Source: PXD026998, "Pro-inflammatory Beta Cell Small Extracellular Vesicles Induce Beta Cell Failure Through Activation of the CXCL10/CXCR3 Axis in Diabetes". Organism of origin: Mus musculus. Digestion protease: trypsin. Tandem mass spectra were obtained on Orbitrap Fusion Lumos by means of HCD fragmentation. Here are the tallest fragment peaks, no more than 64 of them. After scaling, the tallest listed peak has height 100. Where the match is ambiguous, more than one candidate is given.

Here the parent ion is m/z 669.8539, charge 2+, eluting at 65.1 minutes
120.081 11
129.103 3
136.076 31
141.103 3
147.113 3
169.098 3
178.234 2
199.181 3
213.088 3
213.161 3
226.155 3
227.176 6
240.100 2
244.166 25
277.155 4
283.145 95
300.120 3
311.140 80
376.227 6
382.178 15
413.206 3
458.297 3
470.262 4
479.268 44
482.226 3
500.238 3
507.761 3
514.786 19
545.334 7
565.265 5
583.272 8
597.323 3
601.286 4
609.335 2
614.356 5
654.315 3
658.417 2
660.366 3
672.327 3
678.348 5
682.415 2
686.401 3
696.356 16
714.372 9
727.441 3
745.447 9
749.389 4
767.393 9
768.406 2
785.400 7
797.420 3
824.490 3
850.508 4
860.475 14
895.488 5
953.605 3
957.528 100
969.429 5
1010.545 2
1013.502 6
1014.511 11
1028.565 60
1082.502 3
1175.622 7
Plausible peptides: {"YFAPDSLSTIPK": "firm, 99%"}
Calculated monoisotopic mass: 1337.6867 Da
Matched intensity: 76%
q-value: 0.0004
Protein match: Inter-alpha-trypsin inhibitor heavy chain H4 (ITIH4, Q3T052)
Residues: 263-274
Measured neutral mass: 1337.693 Da
Peptide ends: one end was not made by the enzyme
Order not shown by the fragments: Y1-F2, T9-I10
Ions assigned:
120.081 11 immonium F
129.103 3 y1-18
136.076 31 immonium Y
141.103 3 internal AP-28
147.113 3 y1
169.098 3 internal AP
178.234 2 ?
199.181 3 ?
213.088 3 internal PD
213.161 3 ?
226.155 3 y2-18
227.176 6 ?
240.100 2 ?
244.166 25 y2
277.155 4 ?
283.145 95 a2
300.120 3 internal PDS
311.140 80 b2
376.227 6 ?
382.178 15 b3
413.206 3 internal PDSL
458.297 3 y4
470.262 4 y9-18^2
479.268 44 y9^2
482.226 3 ?
500.238 3 internal PDSLS
507.761 3 ?
514.786 19 y10^2
545.334 7 y5
565.265 5 ?
583.272 8 ?
597.323 3 ?
601.286 4 internal PDSLST
609.335 2 ?
614.356 5 ?
654.315 3 ?
658.417 2 y6
660.366 3 ?
672.327 3 ?
678.348 5 ?
682.415 2 ?
686.401 3 ?
696.356 16 ?
714.372 9 ?
727.441 3 y7-18
745.447 9 y7
749.389 4 ?
767.393 9 ?
768.406 2 ?
785.400 7 ?
797.420 3 ?
824.490 3 ?
850.508 4 ?
860.475 14 y8
895.488 5 ?
953.605 3 ?
957.528 100 y9
969.429 5 ?
1010.545 2 ?
1013.502 6 ?
1014.511 11 ?
1028.565 60 y10
1082.502 3 ?
1175.622 7 ?